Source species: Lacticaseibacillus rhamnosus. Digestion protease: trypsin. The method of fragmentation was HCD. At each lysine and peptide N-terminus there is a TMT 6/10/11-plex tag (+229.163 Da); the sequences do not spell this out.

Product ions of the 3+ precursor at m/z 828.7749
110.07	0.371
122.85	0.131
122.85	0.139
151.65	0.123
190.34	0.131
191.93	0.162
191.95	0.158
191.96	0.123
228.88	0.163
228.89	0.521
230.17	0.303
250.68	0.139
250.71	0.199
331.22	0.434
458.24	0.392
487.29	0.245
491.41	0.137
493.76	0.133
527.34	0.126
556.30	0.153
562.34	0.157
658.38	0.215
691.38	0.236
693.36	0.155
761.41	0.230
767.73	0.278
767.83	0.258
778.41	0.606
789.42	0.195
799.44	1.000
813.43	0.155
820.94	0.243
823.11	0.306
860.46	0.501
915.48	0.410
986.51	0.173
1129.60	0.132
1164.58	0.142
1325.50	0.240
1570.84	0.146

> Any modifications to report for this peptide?
Reportable modification: yes; deamidation on Q17.

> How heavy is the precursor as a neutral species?
In daltons, 2483.303, from (m/z − 1.00728) × 3.

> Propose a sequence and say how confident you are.
TPVMMAPTAAQGLAHSQ[Deamidated]GEK 99%

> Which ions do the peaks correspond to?
778.41	y5+
860.46	b6+
331.22	b1+
915.48	y6+
458.24	y6++
110.07	H immonium
823.11	prec-NH3+++
230.17	cleaved tag
691.38	y4+
658.38	b4+
789.42	b5+
986.51	y7+
562.34	y3+
493.76	y7++
1129.60	b9+
527.34	b3+

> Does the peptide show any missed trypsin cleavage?
No missed sites.

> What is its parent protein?
L-lactate oxidase (BWR10_11275, A0AAX0JZX3), residues 86 to 105 (other genes whose proteins hold it: 2).

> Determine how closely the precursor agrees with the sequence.
Calc. m/z 828.7712, error +4.4 ppm.

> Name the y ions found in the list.
y3, y4, y5, y6 and y7.